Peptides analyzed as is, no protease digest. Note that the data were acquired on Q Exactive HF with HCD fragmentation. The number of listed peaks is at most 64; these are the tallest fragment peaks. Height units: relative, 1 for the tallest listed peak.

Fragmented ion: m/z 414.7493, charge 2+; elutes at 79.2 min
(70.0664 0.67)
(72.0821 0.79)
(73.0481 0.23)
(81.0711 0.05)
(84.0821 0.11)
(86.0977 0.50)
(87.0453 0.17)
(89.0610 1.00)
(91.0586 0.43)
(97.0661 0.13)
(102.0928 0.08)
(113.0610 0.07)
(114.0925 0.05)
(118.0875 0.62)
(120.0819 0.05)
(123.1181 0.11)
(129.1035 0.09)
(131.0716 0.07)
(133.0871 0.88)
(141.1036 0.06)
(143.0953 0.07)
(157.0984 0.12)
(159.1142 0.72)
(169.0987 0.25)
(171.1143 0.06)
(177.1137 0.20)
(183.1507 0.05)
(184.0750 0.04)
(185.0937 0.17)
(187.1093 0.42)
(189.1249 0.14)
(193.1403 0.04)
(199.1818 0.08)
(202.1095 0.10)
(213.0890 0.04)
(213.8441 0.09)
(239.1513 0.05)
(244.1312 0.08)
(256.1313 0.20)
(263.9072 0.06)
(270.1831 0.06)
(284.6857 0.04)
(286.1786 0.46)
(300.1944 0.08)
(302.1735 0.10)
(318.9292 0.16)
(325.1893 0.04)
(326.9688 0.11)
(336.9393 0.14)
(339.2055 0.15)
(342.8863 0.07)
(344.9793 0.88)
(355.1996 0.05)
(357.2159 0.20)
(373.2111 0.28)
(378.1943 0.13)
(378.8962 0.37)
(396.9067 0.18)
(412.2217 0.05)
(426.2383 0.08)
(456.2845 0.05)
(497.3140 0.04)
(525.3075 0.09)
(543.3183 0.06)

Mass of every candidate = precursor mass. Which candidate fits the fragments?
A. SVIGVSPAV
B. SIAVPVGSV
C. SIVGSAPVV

Option A. Counting the matched b and y ions gives 9 for A, 1 for B and 3 for C.

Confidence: almost certain, 99%
Peaks accounted for:
y1 +V	118.09
y2 +A	189.12
y3 +P	286.18
y4 +S	373.21
b2 +SV	187.11
b3 +I	300.19
b4 +G	357.22
b5 +V	456.28
b6 +S	543.32
y2-H2O	171.11
y4-H2O	355.20
b2-H2O	169.10
b4-H2O	339.21
b6-H2O	525.31
a2	159.11
int GV-CO	129.10
int GV	157.10
int SP	185.09
int GVS	244.13
int SPA	256.13
int VIG	270.18
Imm-P	70.07
Imm-V	72.08
Imm-L/I	86.10